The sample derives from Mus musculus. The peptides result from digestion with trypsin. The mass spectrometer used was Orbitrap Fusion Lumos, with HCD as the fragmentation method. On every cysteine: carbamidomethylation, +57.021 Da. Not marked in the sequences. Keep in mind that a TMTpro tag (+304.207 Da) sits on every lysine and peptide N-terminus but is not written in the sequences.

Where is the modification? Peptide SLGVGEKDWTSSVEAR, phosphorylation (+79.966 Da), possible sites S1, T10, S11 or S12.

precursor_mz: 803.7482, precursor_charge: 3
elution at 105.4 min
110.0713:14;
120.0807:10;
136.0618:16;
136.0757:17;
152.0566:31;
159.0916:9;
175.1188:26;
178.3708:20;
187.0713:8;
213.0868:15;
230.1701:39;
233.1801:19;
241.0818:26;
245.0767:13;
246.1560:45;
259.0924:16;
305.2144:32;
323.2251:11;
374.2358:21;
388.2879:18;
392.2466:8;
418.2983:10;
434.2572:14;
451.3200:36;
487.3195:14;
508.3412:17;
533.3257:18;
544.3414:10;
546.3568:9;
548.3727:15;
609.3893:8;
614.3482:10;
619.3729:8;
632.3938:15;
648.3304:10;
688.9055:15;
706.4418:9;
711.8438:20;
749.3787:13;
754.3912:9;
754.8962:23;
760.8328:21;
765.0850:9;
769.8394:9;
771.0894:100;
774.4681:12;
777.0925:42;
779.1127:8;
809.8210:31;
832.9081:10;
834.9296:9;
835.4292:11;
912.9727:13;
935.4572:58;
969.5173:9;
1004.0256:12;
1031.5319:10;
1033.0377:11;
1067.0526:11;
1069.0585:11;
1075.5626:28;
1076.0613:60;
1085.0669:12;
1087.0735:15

Take y7 at 749.3787, y14^2+ at 912.9727 and y8 at 935.4572: this evidence fits S1 and not T10. Modification at S1 explains y7 at 749.3787, y14^2+ at 912.9727 and y8 at 935.4572; modification at S11 does not. With the modification on S1 there is a fit to y7 at 749.3787, y14^2+ at 912.9727 and y8 at 935.4572; with it on S12 there is not. Result: site S1, S[Phospho]LGVGEKDWTSSVEAR.

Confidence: 99%
Ion assignments: 159.0916 [Imm-W], 175.1188 [y1], 246.1560 [y2], 305.2144 [whole tag], 487.3195 [b2-H3PO4], 544.3414 [b3-H3PO4], 619.3729 [int GEK], 648.3304 [y6], 688.9055 [b8-H3PO4^2+], 749.3787 [y7], 771.0894 [precursor-H3PO4^3+], 834.9296 [y12^2+], 835.4292 [y12^2+ M+1], 912.9727 [y14^2+], 935.4572 [y8], 969.5173 [y15^2+]